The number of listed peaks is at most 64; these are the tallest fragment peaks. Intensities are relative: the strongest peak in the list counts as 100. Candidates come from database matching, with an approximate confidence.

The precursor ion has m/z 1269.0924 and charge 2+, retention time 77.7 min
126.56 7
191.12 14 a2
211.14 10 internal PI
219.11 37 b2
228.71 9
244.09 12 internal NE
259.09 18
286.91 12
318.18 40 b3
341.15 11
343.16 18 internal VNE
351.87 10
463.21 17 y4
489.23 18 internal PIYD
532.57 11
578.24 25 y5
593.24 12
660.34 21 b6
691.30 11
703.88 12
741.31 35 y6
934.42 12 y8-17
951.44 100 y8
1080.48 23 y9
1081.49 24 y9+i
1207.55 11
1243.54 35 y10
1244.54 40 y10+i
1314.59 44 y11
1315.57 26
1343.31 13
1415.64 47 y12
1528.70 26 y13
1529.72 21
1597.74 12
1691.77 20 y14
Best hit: AFVVNEWYLTAYEPIYDSDNK (99%)
Calculated mass: 2536.1798 Da
Explained intensity: 76%
Bond coverage: 13 of 20
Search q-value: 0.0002
Order not shown by the fragments: A1-F2, V4-E6, P14-I15, S18-K21

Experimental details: The sample originates from Methanococcus maripaludis. The study identifies proteins that interact with the nickel metallochaperones HypA and HypB in the methanogen Methanococcus maripaludis. Strep-tagged HypA or HypB was overexpressed in M. maripaludis and affinity purified, and co-purifying proteins were identified by LC-MS/MS. Sample details: material: Strep-Tactin affinity-purified protein complexes. Proteins were proteolysed with trypsin. Data acquired on Orbitrap Fusion Lumos.